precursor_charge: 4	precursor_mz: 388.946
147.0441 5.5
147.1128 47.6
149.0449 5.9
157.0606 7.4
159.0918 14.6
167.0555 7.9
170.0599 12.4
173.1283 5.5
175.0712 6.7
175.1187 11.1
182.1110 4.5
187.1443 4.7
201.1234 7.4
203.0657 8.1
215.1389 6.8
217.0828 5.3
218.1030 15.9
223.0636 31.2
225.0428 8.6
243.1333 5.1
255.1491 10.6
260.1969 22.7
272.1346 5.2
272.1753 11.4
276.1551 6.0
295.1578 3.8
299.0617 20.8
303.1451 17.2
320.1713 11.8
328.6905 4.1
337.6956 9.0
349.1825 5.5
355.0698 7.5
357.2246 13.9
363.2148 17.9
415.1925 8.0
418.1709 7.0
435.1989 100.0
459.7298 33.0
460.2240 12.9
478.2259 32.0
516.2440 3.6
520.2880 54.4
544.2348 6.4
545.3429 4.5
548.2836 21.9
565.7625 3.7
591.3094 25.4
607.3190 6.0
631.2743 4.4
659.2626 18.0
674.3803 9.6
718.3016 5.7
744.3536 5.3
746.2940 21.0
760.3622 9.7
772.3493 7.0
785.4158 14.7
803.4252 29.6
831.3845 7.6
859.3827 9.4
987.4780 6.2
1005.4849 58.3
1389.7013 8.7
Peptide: YRDLSDEEREIK
Certainty: 0.99
PTMs: none
Formula: C65H105N19O25
Intensity explained: 58%
Bonds covered: 10 of 11
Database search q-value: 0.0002
Interpreted peaks: [(147.1128, "y1"), (173.1283, "internal LS-CO"), (175.0712, "internal SD-CO"), (201.1234, "internal LS"), (203.0657, "internal SD"), (215.1389, "internal EI-CO"), (218.1030, "b3++"), (243.1333, "internal EI"), (260.1969, "y2"), (272.1346, "internal RD"), (303.1451, "b2-NH3"), (320.1713, "b2"), (328.6905, "y5-H2O++"), (337.6956, "y5++"), (415.1925, "internal EER"), (418.1709, "b3-NH3"), (435.1989, "b3"), (459.7298, "y7++"), (520.2880, "a4"), (544.2348, "internal EERE"), (545.3429, "y4"), (548.2836, "b4"), (674.3803, "y5"), (785.4158, "y6-H2O"), (803.4252, "y6"), (987.4780, "y8-H2O"), (1005.4849, "y8"), (1389.7013, "y11")]

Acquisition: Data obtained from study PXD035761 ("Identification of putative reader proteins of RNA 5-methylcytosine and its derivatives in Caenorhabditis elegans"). Organism: Caenorhabditis elegans. RNA pulldown study to find proteins that read 5-methylcytosine (m5C) and its oxidised derivatives (hm5C, hm5Cm, f5C) in C. elegans. Biotinylated RNA baits carrying modified cytosines in single-strand, double-strand and loop contexts were incubated with whole-worm lysates from gravid adults, with beads-only and unmodified-C baits as controls, in biological triplicate. The sample: material: whole worm lysate, RNA bait pulldown; time: gravid adult; medium: NGM plates with E. coli HB101. Protease used: trypsin. The instrument in this experiment was Q Exactive. Fragments with a clear isotope pattern were recalculated as singly charged ions.